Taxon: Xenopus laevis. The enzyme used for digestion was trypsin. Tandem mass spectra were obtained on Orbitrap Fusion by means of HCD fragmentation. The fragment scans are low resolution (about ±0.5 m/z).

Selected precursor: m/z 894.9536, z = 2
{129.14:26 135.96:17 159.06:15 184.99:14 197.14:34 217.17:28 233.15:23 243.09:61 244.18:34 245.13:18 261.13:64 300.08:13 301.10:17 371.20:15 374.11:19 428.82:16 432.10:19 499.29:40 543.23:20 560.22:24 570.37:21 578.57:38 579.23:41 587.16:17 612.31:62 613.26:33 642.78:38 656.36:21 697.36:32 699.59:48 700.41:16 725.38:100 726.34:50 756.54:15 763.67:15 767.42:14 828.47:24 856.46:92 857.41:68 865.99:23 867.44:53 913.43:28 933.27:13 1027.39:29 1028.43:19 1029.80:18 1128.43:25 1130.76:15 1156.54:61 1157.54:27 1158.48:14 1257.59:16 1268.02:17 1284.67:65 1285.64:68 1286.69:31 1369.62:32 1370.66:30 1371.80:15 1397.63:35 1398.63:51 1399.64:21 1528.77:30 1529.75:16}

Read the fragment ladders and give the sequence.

Neutral mass 1787.893 Da (precursor m/z 894.9536, 2+).

Start at 1.007 (a proton) and follow the b series from the N-terminus:
b? 499.29: +498.28 = residues not identified by this step
b? 612.31: +113.02 = L/I
b? 725.38: +113.07 = L/I
b? 856.46: +131.08 = M
b? 913.43: +56.97 = G
b? 1027.39: +113.96 = N
b? 1156.54: +129.15 = E
b? 1284.67: +128.13 = K/Q
b? 1397.63: +112.96 = L/I
b? 1528.77: +131.14 = M
Remainder from the last b ion to MH+ minus water: 242.12 = a gap consistent with E + L/I, or K/Q + N

Reading, N- to C-terminus: [498.28]LLMGNE(K/Q)LM[242.12] (unresolved stretches are given as masses). Leu and Ile weigh the same, so both are written L.

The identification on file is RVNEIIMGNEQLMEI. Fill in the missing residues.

498.28 Da is RVNE, whose residues add up to 498.255.
242.12 Da is EI, whose residues add up to 242.127.
The whole peptide comes to 1787.891 Da, against 1787.893 measured.

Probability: 99%
Fragment annotation: 129.14 is a1 | 243.09 is y2-H2O | 261.13 is y2 | 374.11 is y3-H2O | 428.82 is b7^2+ | 499.29 is b4 | 612.31 is b5 | 613.26 is b5 iso1 | 642.78 is b11^2+ | 699.59 is b12^2+ | 725.38 is b6 | 726.34 is b6 iso1 | 828.47 is a7 | 856.46 is b7 | 913.43 is b8 | 933.27 is y8 | 1027.39 is b9 | 1028.43 is b9 iso1 | 1156.54 is b10 | 1157.54 is b10 iso1 | 1284.67 is b11 | 1397.63 is b12 | 1528.77 is b13 | 1529.75 is b13 iso1